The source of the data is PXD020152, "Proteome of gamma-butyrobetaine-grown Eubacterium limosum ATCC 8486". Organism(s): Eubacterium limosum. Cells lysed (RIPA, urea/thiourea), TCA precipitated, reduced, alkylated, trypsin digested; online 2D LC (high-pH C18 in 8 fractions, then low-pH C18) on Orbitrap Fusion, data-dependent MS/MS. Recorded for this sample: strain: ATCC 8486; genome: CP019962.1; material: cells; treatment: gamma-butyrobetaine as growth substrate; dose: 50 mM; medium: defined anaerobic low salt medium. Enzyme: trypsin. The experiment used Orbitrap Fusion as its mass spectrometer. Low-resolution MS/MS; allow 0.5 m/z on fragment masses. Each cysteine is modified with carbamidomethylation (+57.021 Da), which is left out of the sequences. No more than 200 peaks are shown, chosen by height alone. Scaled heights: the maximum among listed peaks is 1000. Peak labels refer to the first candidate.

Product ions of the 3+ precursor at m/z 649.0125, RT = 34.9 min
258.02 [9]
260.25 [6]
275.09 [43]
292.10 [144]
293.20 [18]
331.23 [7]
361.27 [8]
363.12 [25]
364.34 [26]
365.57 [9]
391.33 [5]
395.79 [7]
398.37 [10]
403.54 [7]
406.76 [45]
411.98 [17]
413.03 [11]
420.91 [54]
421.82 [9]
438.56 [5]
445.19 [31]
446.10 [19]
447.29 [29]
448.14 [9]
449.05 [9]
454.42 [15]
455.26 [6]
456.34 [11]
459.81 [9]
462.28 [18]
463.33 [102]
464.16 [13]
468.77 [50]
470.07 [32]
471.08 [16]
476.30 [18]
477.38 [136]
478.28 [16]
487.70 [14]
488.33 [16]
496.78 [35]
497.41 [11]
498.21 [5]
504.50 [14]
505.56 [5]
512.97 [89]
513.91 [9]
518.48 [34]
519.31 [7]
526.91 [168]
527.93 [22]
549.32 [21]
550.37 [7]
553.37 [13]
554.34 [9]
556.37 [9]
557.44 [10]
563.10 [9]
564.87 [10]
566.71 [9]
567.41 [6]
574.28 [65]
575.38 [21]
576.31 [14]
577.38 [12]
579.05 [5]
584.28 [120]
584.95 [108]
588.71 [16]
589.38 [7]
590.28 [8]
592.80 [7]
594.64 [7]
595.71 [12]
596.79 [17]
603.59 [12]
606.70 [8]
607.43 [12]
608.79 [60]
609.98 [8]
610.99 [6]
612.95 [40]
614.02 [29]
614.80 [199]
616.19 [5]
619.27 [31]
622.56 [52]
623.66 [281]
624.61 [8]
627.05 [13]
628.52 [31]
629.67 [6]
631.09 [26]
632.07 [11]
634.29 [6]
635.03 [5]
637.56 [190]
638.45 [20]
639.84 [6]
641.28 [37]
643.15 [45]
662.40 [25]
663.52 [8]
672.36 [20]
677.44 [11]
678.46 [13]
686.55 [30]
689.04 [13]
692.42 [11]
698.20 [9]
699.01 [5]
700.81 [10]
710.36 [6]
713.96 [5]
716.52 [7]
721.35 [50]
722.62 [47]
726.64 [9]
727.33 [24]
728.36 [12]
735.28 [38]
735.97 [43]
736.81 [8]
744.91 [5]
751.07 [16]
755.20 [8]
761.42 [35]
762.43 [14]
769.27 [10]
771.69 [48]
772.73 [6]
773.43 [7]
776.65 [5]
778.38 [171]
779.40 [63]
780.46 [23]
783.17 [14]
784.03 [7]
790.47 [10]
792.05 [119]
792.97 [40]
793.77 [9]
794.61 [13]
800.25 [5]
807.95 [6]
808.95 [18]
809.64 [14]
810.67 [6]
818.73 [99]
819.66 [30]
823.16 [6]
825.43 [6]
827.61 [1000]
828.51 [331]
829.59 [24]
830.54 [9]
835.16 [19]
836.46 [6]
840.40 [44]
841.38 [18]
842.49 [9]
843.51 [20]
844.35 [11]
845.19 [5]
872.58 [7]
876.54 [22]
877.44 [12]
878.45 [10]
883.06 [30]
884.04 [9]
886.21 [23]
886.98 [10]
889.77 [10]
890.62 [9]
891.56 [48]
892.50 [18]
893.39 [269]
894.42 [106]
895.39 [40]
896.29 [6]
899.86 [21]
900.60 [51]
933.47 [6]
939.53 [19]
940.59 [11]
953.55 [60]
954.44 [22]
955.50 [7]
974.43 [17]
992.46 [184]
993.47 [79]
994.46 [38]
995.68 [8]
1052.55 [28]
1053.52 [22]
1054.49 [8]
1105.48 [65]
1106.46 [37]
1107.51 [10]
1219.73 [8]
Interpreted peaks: b2-NH3+ 275.09; b2+ 292.10; b3+ 363.12; y4+ 445.19; y8++ 447.29; b8++ 477.38; y9++ 496.78; b9++ 526.91; y5+ 574.28; y5+ isotope 575.38; b10++ 584.28; b11++ 612.95; y6+ 721.35; b6+ 727.33; b6+ isotope 728.36; y7+ 778.38; y7+ isotope 779.40; y14++ 792.05; y15++ 827.61; b7+ 840.40; b7+ isotope 841.38; b15++ 843.51; y8+ 893.39; y8+ isotope 894.42; b8+ 953.55; b8+ isotope 954.44; y9+ 992.46; y9+ isotope 993.47; b9+ 1052.55; b9+ isotope 1053.52; y10+ 1105.48; y10+ isotope 1106.46
Assignment: YQAINHLLVDGFENALK
Assignment confidence: near certain, 99%
Modifications: none
Calculated monoisotopic mass: 1944.0105 Da
Precursor error: +2.6 ppm
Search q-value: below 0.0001
Observed mass: 1944.016 Da